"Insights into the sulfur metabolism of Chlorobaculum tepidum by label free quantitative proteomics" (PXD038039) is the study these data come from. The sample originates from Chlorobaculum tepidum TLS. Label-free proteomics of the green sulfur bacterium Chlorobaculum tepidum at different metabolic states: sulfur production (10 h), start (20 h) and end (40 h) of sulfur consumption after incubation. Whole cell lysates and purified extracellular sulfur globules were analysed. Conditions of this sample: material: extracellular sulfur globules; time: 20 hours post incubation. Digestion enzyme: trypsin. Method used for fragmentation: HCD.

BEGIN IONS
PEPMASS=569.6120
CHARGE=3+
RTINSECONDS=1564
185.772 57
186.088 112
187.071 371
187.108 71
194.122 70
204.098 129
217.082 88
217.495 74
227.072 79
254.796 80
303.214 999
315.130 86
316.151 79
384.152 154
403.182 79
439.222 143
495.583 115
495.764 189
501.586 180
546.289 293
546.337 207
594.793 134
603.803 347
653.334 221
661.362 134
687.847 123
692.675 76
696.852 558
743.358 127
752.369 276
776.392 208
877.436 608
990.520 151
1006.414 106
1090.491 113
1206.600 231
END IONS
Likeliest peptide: DAQSVDTLTDDKDKR
How sure: 0.99
Molecular formula: C68H115N21O30
Error: +1.3 ppm
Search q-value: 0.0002
Protein's organism: Chlorobaculum tepidum
Measured neutral mass: 1705.814 Da
Order taken from the database: D1-A2, K12-D13, K14-R15
Assignments: 187.071 b2 | 187.108 int SV | 217.082 int DT | 303.214 y2 | 315.130 b3 | 316.151 int VDT | 384.152 b4-H2O | 403.182 int SVDT | 439.222 y7++ | 495.764 y8++ | 546.289 y9++ | 546.337 y4 | 594.793 y10-H2O++ | 603.803 y10++ | 653.334 y11++ | 661.362 y5 | 687.847 y12-H2O++ | 696.852 y12++ | 752.369 y13-NH3++ | 776.392 y6 | 877.436 y7 | 990.520 y8 | 1206.600 y10